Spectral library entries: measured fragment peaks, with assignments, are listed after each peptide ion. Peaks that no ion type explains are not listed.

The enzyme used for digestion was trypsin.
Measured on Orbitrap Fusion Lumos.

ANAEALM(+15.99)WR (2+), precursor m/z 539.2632
169.061[39] "b2-NH3";
175.119[93] "y1";
186.087[100] "b2";
361.198[35] "y2";
621.321[40] "y4";
628.358[69] "y5-CH4SO";
692.356[83] "y5";
757.402[58] "y6-CH4SO";
821.397[56] "y6";
828.441[54] "y7-CH4SO";
892.435[69] "y7"
Match probability: 99%

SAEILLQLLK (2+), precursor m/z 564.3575
129.103[75] "y1-H2O";
130.087[21] "y1-NH3";
131.082[84] "a2";
147.113[46] "y1";
159.077[100] "b2";
199.181[25] "internal IL-CO";
201.088[12] "internal AE";
215.140[25] "internal EI-CO";
227.177[26] "internal IL";
242.152[17] "internal LQ";
243.136[13] "internal EI";
260.199[20] "y2";
288.122[81] "b3";
355.237[46] "internal LLQ";
373.284[27] "y3";
401.208[23] "b4";
468.323[27] "internal ILLQ";
484.317[12] "y4-NH3";
501.345[30] "y4";
614.431[65] "y5";
727.517[98] "y6";
840.603[55] "y7";
969.649[47] "y8"
Match probability: 99%

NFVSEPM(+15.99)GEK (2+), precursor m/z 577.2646
120.080[28] "imm F";
129.102[28] "y1-H2O";
130.086[4] "y1-NH3";
147.113[9] "y1";
234.124[100] "a2";
245.092[9] "b2-NH3";
262.119[38] "b2";
333.178[5] "y3";
343.178[6] "b3-H2O";
361.188[23] "b3";
431.162[7] "internal EPM(+15.99)G";
513.267[33] "y5-CH4SO";
706.313[6] "y6";
729.339[37] "y7-CH4SO";
793.341[52] "y7";
828.408[35] "y8-CH4SO";
892.410[37] "y8"
Match probability: 99%

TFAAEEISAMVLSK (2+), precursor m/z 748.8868
129.102[60] "y1-H2O";
130.086[18] "y1-NH3";
147.113[30] "y1";
173.129[12] "internal IS-CO";
201.124[17] "internal IS";
221.129[100] "a2";
234.145[17] "y2";
249.124[56] "b2";
320.162[30] "b3";
347.229[17] "y3";
446.294[16] "y4";
735.409[33] "y7";
848.491[18] "y8";
977.532[17] "y9";
1106.574[16] "y10";
1177.615[17] "y11";
1248.654[24] "y12"
Match probability: 99%

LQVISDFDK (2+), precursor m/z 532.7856
120.081[49] "imm F";
129.102[60] "y1-H2O";
130.086[21] "y1-NH3";
147.113[48] "y1";
201.124[12] "internal IS";
225.124[24] "b2-NH3";
242.150[74] "b2";
262.141[16] "y2";
341.219[15] "b3";
409.210[27] "y3";
465.163[13] "internal SDFD";
467.240[17] "y8-H2O++";
524.238[14] "y4";
611.269[56] "y5";
724.352[52] "y6";
803.427[25] "b7";
823.421[100] "y7";
934.452[28] "y8-NH3"
Match probability: 99%